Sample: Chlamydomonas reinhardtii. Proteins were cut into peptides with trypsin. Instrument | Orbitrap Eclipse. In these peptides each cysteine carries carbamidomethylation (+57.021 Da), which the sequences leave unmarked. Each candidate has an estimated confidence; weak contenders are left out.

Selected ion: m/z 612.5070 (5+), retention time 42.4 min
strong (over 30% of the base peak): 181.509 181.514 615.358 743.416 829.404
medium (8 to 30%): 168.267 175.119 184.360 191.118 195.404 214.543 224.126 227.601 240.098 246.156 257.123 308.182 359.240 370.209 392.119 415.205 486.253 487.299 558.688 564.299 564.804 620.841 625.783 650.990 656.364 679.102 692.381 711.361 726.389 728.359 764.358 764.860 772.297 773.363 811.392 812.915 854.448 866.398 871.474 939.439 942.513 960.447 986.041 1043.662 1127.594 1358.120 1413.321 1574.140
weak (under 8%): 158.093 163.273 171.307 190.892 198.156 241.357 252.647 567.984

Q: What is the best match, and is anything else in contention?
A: KLENAGDTMADTINAMAALNAAQQQQLAR
ID confidence: confident

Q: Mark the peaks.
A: {"y1-NH3": 158.093, "y1": 175.119, "y2": 246.156, "QQ internal": 257.123, "y5++": 308.182, "y3": 359.240, "QQL internal": 370.209, "b8++": 415.205, "y4": 487.299, "y10++": 564.299, "y10++ iso1": 564.804, "y5": 615.358, "y11++": 620.841, "y12++": 656.364, "y6-NH3": 726.389, "b7": 728.359, "y6": 743.416, "b15-H2O++": 764.358, "b15++": 773.363, "b8-H2O": 811.392, "b8": 829.404, "y7-NH3": 854.448, "y7": 871.474, "y8": 942.513, "b9": 960.447, "y10": 1127.594}

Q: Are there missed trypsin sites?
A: After K1; 1 in total.